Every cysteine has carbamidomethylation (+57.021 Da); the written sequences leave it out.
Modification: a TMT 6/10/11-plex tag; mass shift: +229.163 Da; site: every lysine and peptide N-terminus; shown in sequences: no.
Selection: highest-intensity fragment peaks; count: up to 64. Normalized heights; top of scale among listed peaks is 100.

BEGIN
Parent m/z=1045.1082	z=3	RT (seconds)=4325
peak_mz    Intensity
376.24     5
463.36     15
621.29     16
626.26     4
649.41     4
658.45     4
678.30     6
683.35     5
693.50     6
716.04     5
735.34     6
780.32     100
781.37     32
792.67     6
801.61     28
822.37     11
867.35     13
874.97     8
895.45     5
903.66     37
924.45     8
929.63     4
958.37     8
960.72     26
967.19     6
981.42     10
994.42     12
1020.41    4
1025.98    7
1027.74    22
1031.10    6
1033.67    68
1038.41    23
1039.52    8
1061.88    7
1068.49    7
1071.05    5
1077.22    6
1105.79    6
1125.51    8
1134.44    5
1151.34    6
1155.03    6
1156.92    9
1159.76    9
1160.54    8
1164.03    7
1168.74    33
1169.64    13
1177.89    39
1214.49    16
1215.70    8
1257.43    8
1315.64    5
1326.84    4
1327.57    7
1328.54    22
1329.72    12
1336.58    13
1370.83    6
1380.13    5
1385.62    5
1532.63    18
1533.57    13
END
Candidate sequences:
- GGGGYGGSGDGYNGFGNDGGYGGGSPGYSGGSR	0.99
Modifications: only the fixed ones; Formula: C128[13C]4H182N39[15N]O50; Theoretical neutral mass: 3132.3033 Da; Error: -0.2 ppm; Intensity explained: 64%; Backbone bonds with an ion: 19 of 32; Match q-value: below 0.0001; Taxon: Mus musculus; Measured neutral mass: 3132.303 Da; Order taken from the database: G1-Y5, G9-D10, G11-Y12, G16-N17, G19-Y21, Y28-S29, G30-R33
Assigned peaks: y(4) (376.24); b(5) (621.29); y(6) (626.26); y(15)++ (658.45); b(6) (678.30); y(7) (683.35); y(16)++ (716.04); b(7) (735.34); y(8) (780.32); y(8) isotope (781.37); y(18)++ (801.61); b(8) (822.37); y(9) (867.35); y(19)++ (874.97); y(20)++ (903.66); y(10) (924.45); y(21)++ (960.72); y(11) (981.42); b(10) (994.42); y(12)-H2O (1020.41); y(12) (1038.41); y(25)++ (1156.92); b(25)-H2O++ (1168.74); b(25)++ (1177.89); b(12) (1214.49); y(28)++ (1257.43); y(15) (1315.64); b(13) (1328.54); b(13) isotope (1329.72); b(14) (1385.62); b(15) (1532.63); b(15) isotope (1533.57)

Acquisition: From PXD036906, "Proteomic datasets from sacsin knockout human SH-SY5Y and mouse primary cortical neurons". This sample is of Mus musculus origin. Proteolysis was carried out with trypsin. Fragmentation | CID. Fragment masses are of low resolution, good to about 0.5 m/z.